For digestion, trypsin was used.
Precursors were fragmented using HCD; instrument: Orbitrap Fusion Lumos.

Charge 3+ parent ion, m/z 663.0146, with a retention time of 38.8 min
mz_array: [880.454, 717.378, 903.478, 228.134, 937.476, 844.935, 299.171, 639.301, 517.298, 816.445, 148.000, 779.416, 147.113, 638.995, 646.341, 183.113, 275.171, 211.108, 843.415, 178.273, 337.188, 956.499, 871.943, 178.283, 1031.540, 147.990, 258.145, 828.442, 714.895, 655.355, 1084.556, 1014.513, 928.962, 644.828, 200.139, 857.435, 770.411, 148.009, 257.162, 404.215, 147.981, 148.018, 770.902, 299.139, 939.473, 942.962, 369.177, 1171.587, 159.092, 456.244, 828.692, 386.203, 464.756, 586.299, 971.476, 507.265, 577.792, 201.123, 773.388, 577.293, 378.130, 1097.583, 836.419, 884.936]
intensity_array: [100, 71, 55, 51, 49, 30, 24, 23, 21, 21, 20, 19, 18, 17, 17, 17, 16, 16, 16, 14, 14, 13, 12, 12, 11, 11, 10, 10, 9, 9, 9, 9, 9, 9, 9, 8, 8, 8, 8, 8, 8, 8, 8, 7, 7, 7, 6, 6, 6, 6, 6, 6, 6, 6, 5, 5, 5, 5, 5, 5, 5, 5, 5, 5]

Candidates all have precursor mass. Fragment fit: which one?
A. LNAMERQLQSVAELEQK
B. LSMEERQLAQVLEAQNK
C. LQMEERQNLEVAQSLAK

Option: A; peptide: LNAMERQLQSVAELEQK. Matched b and y ion counts: 21 for A, 4 for B and 2 for C.

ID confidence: 99%
Peak identities: 147.113 y_1, 200.139 a_2, 211.108 b_2-NH3, 228.134 b_2, 257.162 y_2-H2O, 258.145 y_2-NH3, 275.171 y_2, 299.171 b_3, 386.203 y_3-H2O, 404.215 y_3, 507.265 y_9-H2O^2, 517.298 y_4, 577.293 b_10-H2O^2, 577.792 b_10-H2O^2 iso1, 586.299 b_10^2, 646.341 y_5, 714.895 y_12^2, 717.378 y_6, 770.411 y_13-H2O^2, 770.902 y_13-NH3^2, 779.416 y_13^2, 816.445 y_7, 836.419 y_14-NH3^2, 843.415 b_7, 844.935 y_14^2, 871.943 y_15-NH3^2, 880.454 y_15^2, 903.478 y_8, 928.962 y_16-NH3^2, 937.476 y_16^2, 939.473 b_8-NH3, 956.499 b_8, 1014.513 y_9-NH3, 1031.540 y_9, 1084.556 b_9, 1171.587 b_10